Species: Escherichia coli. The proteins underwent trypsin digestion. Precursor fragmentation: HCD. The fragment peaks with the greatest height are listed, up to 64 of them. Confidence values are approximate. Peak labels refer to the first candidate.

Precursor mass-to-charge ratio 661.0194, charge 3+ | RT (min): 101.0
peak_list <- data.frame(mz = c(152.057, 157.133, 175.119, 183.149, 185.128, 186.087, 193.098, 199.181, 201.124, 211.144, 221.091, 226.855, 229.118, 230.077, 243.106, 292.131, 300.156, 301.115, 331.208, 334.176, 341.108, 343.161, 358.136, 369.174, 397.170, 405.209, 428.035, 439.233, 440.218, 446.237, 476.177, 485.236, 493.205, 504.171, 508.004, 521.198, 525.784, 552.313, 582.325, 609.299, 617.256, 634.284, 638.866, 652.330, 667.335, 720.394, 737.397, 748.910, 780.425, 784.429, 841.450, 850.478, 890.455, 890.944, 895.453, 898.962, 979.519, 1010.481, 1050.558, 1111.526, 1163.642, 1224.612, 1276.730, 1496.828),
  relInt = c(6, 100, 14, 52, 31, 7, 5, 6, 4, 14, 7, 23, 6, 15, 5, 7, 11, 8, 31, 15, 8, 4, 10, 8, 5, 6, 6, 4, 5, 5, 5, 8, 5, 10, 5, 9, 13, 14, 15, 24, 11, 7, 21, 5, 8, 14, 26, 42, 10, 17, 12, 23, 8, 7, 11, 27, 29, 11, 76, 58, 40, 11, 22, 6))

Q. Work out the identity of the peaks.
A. 175.119 y1 +R, 331.208 y3 +GV, 446.237 y4 +D, 609.299 y5 +Y, 737.397 y6 +K, 850.478 y7 +I, 979.519 y8 +E, 1050.558 y9 +A, 525.784 y9²⁺, 1163.642 y10 +I, 582.325 y10²⁺, 1276.730 y11 +L, 638.866 y11²⁺, 720.394 y12²⁺ +Y, 748.910 y13²⁺ +G, 784.429 y14²⁺ +A, 841.450 y15²⁺ +N, 898.962 y16²⁺ +D, 185.128 b2 +AL, 300.156 b3 +D, 485.236 b5 +NA, 890.455 y16-NH3²⁺, 397.170 b4-NH3, 895.453 b17-NH3²⁺, 157.133 a2, 186.087 NA internal, 193.098 GY-CO internal, 201.124 LD-CO internal, 221.091 GY internal, 229.118 LD internal, 230.077 DN internal, 243.106 NAG internal, 292.131 AGY internal, 301.115 DNA internal, 334.176 GYL internal, 343.161 LDN internal, 358.136 DNAG internal

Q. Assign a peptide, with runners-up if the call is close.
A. ALDNAGYLIAEIKYDGVR [99%]